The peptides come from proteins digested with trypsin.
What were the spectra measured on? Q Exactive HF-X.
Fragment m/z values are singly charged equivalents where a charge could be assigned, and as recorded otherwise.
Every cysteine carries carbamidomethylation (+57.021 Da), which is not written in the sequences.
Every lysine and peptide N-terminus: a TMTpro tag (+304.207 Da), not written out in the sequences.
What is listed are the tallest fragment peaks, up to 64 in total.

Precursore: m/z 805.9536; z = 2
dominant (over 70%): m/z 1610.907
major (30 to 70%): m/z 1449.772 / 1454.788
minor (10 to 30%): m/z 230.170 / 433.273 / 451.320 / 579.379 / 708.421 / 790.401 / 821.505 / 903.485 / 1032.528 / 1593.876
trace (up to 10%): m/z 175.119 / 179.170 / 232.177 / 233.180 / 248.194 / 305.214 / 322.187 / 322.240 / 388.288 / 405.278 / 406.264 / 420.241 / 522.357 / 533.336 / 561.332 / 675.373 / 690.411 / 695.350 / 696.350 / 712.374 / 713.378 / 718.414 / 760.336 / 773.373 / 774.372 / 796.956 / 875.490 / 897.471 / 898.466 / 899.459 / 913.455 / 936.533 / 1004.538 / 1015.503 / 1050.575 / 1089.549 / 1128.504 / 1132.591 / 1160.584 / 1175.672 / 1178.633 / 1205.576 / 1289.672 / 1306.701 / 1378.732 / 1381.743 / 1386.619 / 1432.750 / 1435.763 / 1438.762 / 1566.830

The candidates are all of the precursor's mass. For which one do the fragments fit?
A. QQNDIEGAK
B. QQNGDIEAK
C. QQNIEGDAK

Result: A, QQNDIEGAK.

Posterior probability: 99%
Ions assigned: parent 1610.907, b4 790.401, y3 579.379, b1 433.273, b6 1032.528, y1 451.320, y5 821.505, y4 708.421, b5 903.485, tag ion 305.214, b8 1160.584, y8 1178.633, b2 561.332, y6 936.533, y7 1050.575, b7 1089.549, y2 522.357, b3 675.373, a1 405.278, y4-H2O 690.411, a5 875.490, b4-NH3 773.373, a2 533.336, a8 1132.591, a6 1004.538, b6-NH3 1015.503